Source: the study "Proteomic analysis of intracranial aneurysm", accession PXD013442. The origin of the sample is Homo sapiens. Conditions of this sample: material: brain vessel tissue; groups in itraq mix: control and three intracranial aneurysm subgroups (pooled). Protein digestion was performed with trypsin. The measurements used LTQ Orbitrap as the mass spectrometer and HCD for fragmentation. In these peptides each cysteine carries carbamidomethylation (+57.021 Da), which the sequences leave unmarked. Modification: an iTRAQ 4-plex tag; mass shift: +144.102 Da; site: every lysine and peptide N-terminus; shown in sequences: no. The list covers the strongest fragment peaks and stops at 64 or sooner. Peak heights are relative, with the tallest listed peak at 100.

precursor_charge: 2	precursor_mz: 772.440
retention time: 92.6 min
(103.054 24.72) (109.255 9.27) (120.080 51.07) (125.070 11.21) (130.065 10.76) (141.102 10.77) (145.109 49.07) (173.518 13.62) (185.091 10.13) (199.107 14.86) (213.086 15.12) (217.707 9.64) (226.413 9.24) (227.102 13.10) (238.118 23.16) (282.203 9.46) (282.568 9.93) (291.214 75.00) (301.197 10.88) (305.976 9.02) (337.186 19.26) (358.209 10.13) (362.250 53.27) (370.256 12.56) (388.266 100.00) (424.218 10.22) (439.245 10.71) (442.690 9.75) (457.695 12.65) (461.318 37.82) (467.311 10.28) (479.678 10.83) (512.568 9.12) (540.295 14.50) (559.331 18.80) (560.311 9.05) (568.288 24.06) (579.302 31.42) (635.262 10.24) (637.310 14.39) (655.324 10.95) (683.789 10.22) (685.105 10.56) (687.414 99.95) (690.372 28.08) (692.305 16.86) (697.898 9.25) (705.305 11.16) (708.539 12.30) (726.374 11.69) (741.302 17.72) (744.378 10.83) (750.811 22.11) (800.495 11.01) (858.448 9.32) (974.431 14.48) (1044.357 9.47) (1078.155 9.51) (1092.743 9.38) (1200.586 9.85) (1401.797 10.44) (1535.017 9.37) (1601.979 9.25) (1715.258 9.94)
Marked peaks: 120.080 [imm F], 145.109 [whole tag], 291.214 [y1], 358.209 [internal FLP], 362.250 [y2], 439.245 [b2], 461.318 [y3], 579.302 [b4-H2O], 687.414 [y5], 726.374 [b5-H2O], 744.378 [b5], 800.495 [y6]
Shortlist: {"FFGTFLPEVAK": "very high"}
Modified residues: only the fixed ones
Calculated mass: 1542.8690 Da
Explained intensity: 38%
Protein's organism: Homo sapiens
Measured neutral mass: 1542.865 Da
Order taken from the database: F1-F2, G3-F5, P7-E8